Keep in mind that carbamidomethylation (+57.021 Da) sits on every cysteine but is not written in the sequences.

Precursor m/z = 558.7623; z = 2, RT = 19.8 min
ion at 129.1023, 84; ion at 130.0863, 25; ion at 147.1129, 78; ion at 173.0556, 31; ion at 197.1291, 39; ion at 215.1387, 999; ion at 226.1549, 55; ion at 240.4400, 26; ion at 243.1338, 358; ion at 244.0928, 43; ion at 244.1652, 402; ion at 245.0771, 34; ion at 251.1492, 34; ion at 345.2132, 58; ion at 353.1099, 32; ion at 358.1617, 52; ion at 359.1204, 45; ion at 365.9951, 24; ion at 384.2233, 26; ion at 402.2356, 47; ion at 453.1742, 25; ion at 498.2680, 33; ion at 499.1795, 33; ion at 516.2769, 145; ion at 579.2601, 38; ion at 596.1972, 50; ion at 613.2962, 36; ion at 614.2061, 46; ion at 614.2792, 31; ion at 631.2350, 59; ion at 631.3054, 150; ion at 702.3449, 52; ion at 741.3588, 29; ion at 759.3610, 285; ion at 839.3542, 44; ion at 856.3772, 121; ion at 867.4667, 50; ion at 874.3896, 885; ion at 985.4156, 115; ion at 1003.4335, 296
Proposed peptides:
- LEDGADNGTPK [0.99]
Mods: none; Share of listed intensity explained: 90%; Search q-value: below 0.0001; Organism: Trichoplusia ni; Order taken from the database: none
Assigned peaks:
ion	m/z
y1-H2O	129.1023
y1-NH3	130.0863
y1	147.1129
int DG	173.0556
a2	215.1387
y2-H2O	226.1549
b2	243.1338
int DGA	244.0928
y2	244.1652
int ED	245.0771
y3	345.2132
b3	358.1617
int DGAD	359.1204
y4-H2O	384.2233
y4	402.2356
y5-H2O	498.2680
y5	516.2769
y6-H2O	613.2962
y6-NH3	614.2792
y6	631.3054
y7	702.3449
y8-H2O	741.3588
y8	759.3610
y9-H2O	856.3772
y9	874.3896
y10-H2O	985.4156
y10	1003.4335

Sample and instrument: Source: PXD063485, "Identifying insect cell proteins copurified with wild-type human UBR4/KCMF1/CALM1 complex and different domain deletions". The biological material was derived from Trichoplusia ni. Experimental condition: strain: High Five cells; material: purified recombinant human UBR4/KCMF1/CALM1 complex with copurified insect proteins; extract: HisTrap affinity and size-exclusion purification. Cleavage enzyme: trypsin. Data were collected with HCD fragmentation on Orbitrap Exploris 480.